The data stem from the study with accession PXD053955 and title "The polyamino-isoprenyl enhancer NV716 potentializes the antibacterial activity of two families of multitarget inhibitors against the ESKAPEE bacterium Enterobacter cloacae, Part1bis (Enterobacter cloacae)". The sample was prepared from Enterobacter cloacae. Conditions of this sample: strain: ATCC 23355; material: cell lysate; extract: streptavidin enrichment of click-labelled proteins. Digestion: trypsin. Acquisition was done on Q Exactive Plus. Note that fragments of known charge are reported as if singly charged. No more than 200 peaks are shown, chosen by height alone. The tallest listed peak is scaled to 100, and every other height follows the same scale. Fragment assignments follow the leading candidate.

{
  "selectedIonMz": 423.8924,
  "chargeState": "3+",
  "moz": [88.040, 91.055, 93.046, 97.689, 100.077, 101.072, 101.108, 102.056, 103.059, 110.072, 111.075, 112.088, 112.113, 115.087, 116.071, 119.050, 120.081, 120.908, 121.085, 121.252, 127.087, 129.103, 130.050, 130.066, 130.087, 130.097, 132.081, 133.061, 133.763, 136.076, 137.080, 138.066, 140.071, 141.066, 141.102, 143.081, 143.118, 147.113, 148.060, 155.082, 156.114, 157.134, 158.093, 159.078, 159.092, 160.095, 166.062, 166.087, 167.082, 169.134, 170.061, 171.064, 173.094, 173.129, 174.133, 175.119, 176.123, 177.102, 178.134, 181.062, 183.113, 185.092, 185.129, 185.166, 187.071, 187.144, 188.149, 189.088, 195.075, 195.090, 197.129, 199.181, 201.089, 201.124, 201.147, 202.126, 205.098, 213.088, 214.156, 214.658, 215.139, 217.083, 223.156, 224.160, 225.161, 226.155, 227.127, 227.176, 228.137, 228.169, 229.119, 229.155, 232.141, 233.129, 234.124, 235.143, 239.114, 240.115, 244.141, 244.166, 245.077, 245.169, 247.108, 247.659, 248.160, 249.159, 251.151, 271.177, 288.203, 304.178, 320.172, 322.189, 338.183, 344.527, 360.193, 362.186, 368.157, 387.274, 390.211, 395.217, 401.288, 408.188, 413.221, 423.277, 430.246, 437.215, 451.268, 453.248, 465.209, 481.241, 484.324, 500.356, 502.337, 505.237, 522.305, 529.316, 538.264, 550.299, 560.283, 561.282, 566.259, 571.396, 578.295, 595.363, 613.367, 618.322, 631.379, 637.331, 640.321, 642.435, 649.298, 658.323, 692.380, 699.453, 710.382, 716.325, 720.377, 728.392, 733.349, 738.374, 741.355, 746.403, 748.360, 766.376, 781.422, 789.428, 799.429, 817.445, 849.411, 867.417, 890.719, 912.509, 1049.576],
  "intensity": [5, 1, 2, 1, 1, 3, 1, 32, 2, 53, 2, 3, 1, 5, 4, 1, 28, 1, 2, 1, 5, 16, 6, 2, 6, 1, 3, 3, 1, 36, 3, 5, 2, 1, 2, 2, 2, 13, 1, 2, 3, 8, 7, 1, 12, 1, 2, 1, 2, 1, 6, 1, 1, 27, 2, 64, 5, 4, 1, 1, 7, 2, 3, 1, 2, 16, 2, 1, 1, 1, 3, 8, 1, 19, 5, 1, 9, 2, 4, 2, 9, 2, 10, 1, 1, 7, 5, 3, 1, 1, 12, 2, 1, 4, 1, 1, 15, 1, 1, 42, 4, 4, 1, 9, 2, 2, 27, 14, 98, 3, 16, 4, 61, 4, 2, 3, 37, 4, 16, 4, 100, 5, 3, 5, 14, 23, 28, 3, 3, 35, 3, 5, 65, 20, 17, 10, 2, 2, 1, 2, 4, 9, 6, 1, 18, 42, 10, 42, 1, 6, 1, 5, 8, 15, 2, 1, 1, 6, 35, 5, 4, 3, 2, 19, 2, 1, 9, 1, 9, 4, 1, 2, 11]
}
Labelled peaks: 101.108 is imm(K), 102.056 is imm(E), 103.059 is imm(E) isotope, 110.072 is imm(H), 111.075 is imm(H) isotope, 129.103 is y1-H2O, 130.087 is y1-NH3, 136.076 is imm(Y), 137.080 is imm(Y) isotope, 147.113 is y1, 159.092 is imm(W), 160.095 is imm(W) isotope, 226.155 is y2-H2O, 239.114 is b2, 240.115 is b2 isotope, 244.166 is y2, 245.169 is y2 isotope, 338.183 is y5-NH3++, 344.527 is y8+++, 360.193 is internal PYV, 368.157 is b3, 390.211 is y9+++, 395.217 is y6++, 413.221 is y3-NH3, 430.246 is y3, 453.248 is a4, 481.241 is b4, 529.316 is y4, 550.299 is a5, 560.283 is b5-H2O, 578.295 is b5, 692.380 is y5, 741.355 is b6, 789.428 is y6
Proposed peptides:
1) THEIPYVWPK (prob. 99%)
Modified residues: none; Backbone bonds with an ion: 9 of 9; Measured neutral mass: 1268.655 Da; Residues the ladder does not order: none